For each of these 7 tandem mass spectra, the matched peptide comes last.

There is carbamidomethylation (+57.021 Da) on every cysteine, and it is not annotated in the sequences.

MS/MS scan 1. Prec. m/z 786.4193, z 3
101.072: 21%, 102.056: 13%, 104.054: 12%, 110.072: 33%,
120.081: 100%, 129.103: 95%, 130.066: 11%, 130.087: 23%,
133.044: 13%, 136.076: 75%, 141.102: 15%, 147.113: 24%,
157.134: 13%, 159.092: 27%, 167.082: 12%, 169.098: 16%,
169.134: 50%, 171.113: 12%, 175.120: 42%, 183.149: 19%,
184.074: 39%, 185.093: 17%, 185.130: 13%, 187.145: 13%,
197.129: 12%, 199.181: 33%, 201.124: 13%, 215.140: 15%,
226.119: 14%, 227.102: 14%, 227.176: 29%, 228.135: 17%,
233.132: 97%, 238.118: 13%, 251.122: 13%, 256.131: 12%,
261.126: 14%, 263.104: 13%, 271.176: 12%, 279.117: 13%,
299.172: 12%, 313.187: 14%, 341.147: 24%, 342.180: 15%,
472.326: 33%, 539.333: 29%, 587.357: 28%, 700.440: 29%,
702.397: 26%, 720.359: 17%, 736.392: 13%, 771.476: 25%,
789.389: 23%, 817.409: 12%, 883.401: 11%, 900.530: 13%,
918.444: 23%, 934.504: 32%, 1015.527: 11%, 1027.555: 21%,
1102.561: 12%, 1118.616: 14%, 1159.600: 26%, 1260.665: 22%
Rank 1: LLTPENLCVGVGSDEAIDALLR selected as M+2
Posterior probability: 85%
Also possible: none in contention
Chemical formula: C101H171N27O35S; Cleavages seen: 8 of 21; From protein: histidinol-phosphate transaminase (NCU06360, Q7S9U6); Location: 95-116; Species: Neurospora crassa; Precursor neutral mass: 2356.236 Da (M+2 peak)
Ion assignments: 175.120 y1 | 472.326 y4 | 587.357 y5 | 700.440 y6 | 771.476 y7 | 900.530 y8 | 1159.600 y11 | 227.176 b2 | 271.176 y2-NH3 | 199.181 a2 | 102.056 imm E | 133.044 imm C(cam)

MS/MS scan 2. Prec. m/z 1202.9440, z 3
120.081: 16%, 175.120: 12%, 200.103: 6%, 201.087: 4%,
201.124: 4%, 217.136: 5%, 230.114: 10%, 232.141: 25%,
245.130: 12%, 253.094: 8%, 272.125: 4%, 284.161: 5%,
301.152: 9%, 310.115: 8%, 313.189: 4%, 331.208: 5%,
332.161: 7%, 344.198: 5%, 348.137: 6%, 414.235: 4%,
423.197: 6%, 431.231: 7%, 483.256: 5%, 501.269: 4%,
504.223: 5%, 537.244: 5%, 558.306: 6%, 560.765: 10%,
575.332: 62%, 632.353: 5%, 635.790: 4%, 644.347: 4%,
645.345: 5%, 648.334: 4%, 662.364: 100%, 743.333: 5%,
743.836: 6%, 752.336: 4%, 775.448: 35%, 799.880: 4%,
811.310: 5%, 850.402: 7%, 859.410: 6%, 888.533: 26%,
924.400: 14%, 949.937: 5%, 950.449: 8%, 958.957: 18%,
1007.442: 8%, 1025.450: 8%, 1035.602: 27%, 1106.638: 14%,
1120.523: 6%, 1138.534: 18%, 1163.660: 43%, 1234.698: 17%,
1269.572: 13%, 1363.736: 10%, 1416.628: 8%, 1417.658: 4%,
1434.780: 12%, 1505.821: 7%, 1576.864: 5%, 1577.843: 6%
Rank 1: DHGINCNLTLMFSLTQAIAAAEAGAFLISPFVGR selected as M+1
Posterior probability: 98%
Also possible: none in contention
Chemical formula: C161H253N43O47S2; Cleavages seen: 27 of 33; From protein: Transaldolase (NCU02136, Q7SE40); Location: 150-183; Species: Neurospora crassa; Precursor neutral mass: 3605.810 Da (M+1 peak)
Ion assignments: 175.120 y1 | 232.141 y2 | 331.208 y3 | 575.332 y5 | 662.364 y6 | 775.448 y7 | 888.533 y8 | 1035.602 y9 | 1106.638 y10 | 1163.660 y11 | 1234.698 y12 | 1363.736 y13 | 1434.780 y14 | 1505.821 y15 | 1576.864 y16 | 253.094 b2 | 310.115 b3 | 423.197 b4 | 537.244 b5 | 811.310 b7 | 924.400 b8 | 1025.450 b9 | 1138.534 b10 | 1269.572 b11 | 752.336 b13²⁺ | 859.410 b15²⁺ | 958.957 b17²⁺ | 558.306 y5-NH3 | 644.347 y6-H2O | 1007.442 b9-H2O | 504.223 b9-H2O²⁺ | 1120.523 b10-H2O | 560.765 b10-H2O²⁺ | 743.333 b13-H2O²⁺ | 743.836 b13-NH3²⁺ | 799.880 b14-H2O²⁺ | 850.402 b15-H2O²⁺ | 950.449 b17-NH3²⁺ | 200.103 int. QA | 201.087 int. AE | 201.124 int. SL | 217.136 int. PF-CO | 230.114 int. TQ | 245.130 int. PF | 272.125 int. AAE | 301.152 int. TQA | 313.189 int. QAI | 332.161 int. SPF | 344.198 int. PFV | 414.235 int. LTQA | 431.231 int. SPFV | 120.081 imm F | 645.345 y6-H2O isotope

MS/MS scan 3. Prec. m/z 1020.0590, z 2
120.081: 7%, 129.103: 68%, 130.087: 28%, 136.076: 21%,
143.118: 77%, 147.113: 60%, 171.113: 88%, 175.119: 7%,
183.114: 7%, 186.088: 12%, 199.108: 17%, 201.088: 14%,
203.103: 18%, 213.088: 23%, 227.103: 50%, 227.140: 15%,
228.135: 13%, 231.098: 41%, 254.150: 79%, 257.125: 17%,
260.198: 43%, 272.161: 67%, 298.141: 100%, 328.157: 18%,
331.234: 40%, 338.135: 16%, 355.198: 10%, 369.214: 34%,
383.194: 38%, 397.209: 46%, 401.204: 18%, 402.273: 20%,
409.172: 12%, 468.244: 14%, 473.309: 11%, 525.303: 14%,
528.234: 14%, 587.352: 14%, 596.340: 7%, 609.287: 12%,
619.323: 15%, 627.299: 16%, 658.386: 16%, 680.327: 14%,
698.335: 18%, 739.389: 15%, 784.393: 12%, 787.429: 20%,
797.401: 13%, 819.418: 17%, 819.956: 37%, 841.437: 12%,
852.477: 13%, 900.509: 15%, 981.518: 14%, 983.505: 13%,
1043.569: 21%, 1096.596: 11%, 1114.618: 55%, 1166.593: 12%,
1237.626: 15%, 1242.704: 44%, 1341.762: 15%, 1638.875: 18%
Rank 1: AVTEPEAVKAE[+14.0157]LEANAAAIK
Posterior probability: 90%
Also possible: none in contention
Chemical formula: C89H151N23O31; Cleavages seen: 17 of 19; From protein: 5-methyltetrahydropteroyltriglutamate--homocysteine S-methyltransferase (met-8, Q1K5P6); Location: 370-389; Species: Neurospora crassa; Precursor neutral mass: 2038.103 Da
Ion assignments: 147.113 y1 | 260.198 y2 | 331.234 y3 | 402.273 y4 | 473.309 y5 | 587.352 y6 | 658.386 y7 | 787.429 y8 | 900.509 y9 | 1043.569 y10 | 1114.618 y11 | 1242.704 y12 | 1341.762 y13 | 819.956 y16²⁺ | 171.113 b2 | 272.161 b3 | 401.204 b4 | 627.299 b6 | 698.335 b7 | 797.401 b8 | 819.418 b16²⁺ | 129.103 y1-H2O | 130.087 y1-NH3 | 1096.596 y11-H2O | 254.150 b3-H2O | 383.194 b4-H2O | 609.287 b6-H2O | 680.327 b7-H2O | 143.118 a2 | 186.088 int. AN | 199.108 int. EP-CO | 201.088 int. EA | 203.103 int. TE-CO | 213.088 int. TE-H2O | 227.103 int. EP | 231.098 int. TE | 257.125 int. ANA | 298.141 int. PEA | 397.209 int. PEAV | 525.303 int. PEAVK | 596.340 int. PEAVKA

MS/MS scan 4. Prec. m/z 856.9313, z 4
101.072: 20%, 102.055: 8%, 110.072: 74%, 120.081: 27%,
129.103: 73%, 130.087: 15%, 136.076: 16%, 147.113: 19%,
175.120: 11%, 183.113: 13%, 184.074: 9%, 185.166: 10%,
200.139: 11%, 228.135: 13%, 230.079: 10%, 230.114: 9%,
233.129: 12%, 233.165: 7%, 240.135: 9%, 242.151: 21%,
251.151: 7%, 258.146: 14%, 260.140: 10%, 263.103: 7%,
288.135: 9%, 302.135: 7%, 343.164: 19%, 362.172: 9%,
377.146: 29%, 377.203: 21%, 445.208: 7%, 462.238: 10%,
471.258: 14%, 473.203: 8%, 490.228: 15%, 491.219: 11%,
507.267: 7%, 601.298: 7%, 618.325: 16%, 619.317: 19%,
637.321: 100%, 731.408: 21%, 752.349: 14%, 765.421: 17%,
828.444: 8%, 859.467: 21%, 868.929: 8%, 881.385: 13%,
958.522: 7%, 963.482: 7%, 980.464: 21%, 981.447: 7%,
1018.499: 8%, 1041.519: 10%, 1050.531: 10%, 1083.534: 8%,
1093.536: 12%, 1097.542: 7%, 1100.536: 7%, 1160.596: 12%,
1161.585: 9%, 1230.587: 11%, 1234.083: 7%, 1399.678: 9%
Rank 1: KINDFIQVSDVEGLEHGAQLHLVEDPYTEK selected as M+1
Posterior probability: 95%
Also possible: none in contention
Chemical formula: C152H235N39O51; Cleavages seen: 16 of 29; From protein: Clustered mitochondria protein homolog (clu1, Q7RY84); Location: 102-131; Species: Neurospora crassa; Precursor neutral mass: 3423.696 Da (M+1 peak)
Ion assignments: 147.113 y1 | 377.203 y3 | 637.321 y5 | 752.349 y6 | 881.385 y7 | 980.464 y8 | 1093.536 y9 | 1230.587 y10 | 868.929 y15²⁺ | 1018.499 y18²⁺ | 471.258 b4 | 618.325 b5 | 731.408 b6 | 859.467 b7 | 958.522 b8 | 1160.596 b10 | 1097.542 b20²⁺ | 129.103 y1-H2O | 130.087 y1-NH3 | 258.146 y2-H2O | 619.317 y5-H2O | 601.298 b5-NH3 | 200.139 int. IN-CO | 228.135 int. IN | 230.079 int. ND | 242.151 int. IQ | 251.151 int. LH | 263.103 int. DF | 302.135 int. VSD | 343.164 int. IND | 362.172 int. PYT | 377.146 int. NDF | 490.228 int. INDF | 101.072 imm Q | 102.055 imm E | 110.072 imm H | 120.081 imm F | 136.076 imm Y

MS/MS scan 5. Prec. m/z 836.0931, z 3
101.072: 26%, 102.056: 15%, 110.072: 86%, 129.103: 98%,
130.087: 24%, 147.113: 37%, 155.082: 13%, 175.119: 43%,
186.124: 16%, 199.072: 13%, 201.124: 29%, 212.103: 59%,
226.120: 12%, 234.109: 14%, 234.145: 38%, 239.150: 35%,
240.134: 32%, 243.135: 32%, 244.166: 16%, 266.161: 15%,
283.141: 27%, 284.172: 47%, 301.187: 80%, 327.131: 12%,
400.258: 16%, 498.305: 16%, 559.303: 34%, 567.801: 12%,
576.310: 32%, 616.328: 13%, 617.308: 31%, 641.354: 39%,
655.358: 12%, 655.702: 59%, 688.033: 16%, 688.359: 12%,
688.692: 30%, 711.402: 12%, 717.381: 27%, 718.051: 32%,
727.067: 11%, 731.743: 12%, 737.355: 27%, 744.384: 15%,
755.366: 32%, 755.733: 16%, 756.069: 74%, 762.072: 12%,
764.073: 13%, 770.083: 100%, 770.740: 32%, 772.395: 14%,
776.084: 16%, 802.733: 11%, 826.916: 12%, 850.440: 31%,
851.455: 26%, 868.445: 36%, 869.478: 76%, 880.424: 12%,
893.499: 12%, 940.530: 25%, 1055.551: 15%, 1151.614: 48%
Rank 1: ESAGKGPQILEEDPNAGTNVTLHK selected as M+1
Posterior probability: 90%
Also possible: none in contention
Chemical formula: C106H173N31O39; Cleavages seen: 9 of 23; From protein: Mitochondrial import inner membrane translocase subunit TIM44 (tim44, Q1K930); Location: 288-311; Species: Neurospora crassa; Precursor neutral mass: 2505.257 Da (M+1 peak)
Ion assignments: 147.113 y1 | 284.172 y2 | 498.305 y4 | 711.402 y6 | 869.478 y8 | 940.530 y9 | 1151.614 y11 | 576.310 y11²⁺ | 755.366 b8 | 868.445 b9 | 129.103 y1-H2O | 130.087 y1-NH3 | 266.161 y2-H2O | 567.801 y11-NH3²⁺ | 199.072 b2-H2O | 327.131 b4-H2O | 737.355 b8-H2O | 850.440 b9-H2O | 102.056 a1 | 283.141 int. GPQ | 101.072 imm Q | 110.072 imm H

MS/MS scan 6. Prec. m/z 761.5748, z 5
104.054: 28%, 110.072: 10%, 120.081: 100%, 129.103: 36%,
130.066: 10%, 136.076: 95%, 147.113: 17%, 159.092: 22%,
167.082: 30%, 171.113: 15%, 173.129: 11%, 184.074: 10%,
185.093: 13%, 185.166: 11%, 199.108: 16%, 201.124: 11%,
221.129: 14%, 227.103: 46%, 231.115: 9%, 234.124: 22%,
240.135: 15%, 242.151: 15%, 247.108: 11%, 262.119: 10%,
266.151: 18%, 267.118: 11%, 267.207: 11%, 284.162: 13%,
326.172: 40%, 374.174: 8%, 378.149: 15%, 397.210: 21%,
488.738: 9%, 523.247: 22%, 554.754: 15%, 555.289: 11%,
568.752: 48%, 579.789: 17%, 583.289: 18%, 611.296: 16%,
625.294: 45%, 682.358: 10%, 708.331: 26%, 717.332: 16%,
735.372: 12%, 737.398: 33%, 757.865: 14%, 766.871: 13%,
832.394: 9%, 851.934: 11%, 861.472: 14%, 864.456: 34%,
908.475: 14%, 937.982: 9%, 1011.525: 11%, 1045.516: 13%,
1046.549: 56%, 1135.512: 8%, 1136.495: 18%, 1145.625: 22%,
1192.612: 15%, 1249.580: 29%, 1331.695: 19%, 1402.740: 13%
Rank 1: KGYGHVNYGCIPSVMYTFPEVAWVGQSEQELKK selected as M+2
Posterior probability: 90%
Also possible: none in contention
Chemical formula: C173H257N43O50S2; Cleavages seen: 14 of 32; From protein: Dihydrolipoyl dehydrogenase (NCU02407, Q7S477); Location: 375-407; Species: Neurospora crassa; Precursor neutral mass: 3802.838 Da (M+2 peak)
Ion assignments: 147.113 y1 | 861.472 y7 | 1046.549 y9 | 1145.625 y10 | 1331.695 y11 | 1402.740 y12 | 864.456 y15²⁺ | 937.982 y16²⁺ | 488.738 b9²⁺ | 1136.495 b10 | 568.752 b10²⁺ | 1249.580 b11 | 625.294 b11²⁺ | 717.332 b13²⁺ | 766.871 b14²⁺ | 832.394 b15²⁺ | 129.103 y1-H2O | 708.331 b13-H2O²⁺ | 757.865 b14-H2O²⁺ | 167.082 int. PS-H2O | 171.113 int. VA | 185.093 int. PS | 199.108 int. PE-CO | 227.103 int. PE | 231.115 int. VM | 266.151 int. PSV-H2O | 284.162 int. PSV | 326.172 int. PEV | 374.174 int. FPE | 397.210 int. PEVA | 583.289 int. PEVAW | 682.358 int. PEVAWV | 104.054 imm M | 110.072 imm H | 120.081 imm F | 136.076 imm Y | 159.092 imm W

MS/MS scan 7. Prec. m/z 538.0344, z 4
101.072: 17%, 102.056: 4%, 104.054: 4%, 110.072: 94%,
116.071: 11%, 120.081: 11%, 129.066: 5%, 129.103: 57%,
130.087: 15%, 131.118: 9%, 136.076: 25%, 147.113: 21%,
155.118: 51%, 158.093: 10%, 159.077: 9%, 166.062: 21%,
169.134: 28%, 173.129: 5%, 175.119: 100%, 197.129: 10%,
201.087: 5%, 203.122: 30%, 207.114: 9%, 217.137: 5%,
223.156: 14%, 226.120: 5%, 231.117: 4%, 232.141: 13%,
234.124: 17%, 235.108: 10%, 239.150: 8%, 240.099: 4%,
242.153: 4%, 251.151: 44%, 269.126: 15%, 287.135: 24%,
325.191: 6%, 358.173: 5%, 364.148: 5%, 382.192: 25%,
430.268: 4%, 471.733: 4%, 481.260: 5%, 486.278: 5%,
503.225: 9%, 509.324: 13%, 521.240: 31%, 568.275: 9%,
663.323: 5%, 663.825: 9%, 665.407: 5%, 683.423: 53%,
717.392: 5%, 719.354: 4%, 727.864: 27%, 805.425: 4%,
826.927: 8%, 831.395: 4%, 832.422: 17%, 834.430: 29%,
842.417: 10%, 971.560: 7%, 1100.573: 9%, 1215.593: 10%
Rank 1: VMLHPVQQDECKPRPSVK selected as M+1
Posterior probability: 99%
Also possible: none in contention
Chemical formula: C92H154N28O27S2; Cleavages seen: 7 of 17; From protein: Poly(A)+ RNA export protein (NCU04288, Q7S7P1); Location: 338-355; Species: Neurospora crassa; Precursor neutral mass: 2148.108 Da (M+1 peak)
Ion assignments: 147.113 y1 | 430.268 y4 | 683.423 y6 | 971.560 y8 | 486.278 y8²⁺ | 1100.573 y9 | 834.430 y14²⁺ | 231.117 b2 | 481.260 b4 | 129.103 y1-H2O | 130.087 y1-NH3 | 665.407 y6-H2O | 663.825 y11-NH3²⁺ | 727.864 y12-NH3²⁺ | 203.122 a2 | 382.192 int. MLH | 568.275 int. PVQQD | 101.072 imm Q | 102.056 imm E | 104.054 imm M | 110.072 imm H

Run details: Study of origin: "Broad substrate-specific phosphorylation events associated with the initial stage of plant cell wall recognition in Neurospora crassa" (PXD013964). The origin of the sample is Neurospora crassa. The sample: strain: FGSC 2489; genotype: wild type; medium: Vogel's salts, pre-grown on 2% sucrose; treatment: cellobiose; dose: 0.5%; time: 2 minute. Protease: trypsin. MS/MS acquired on Q Exactive.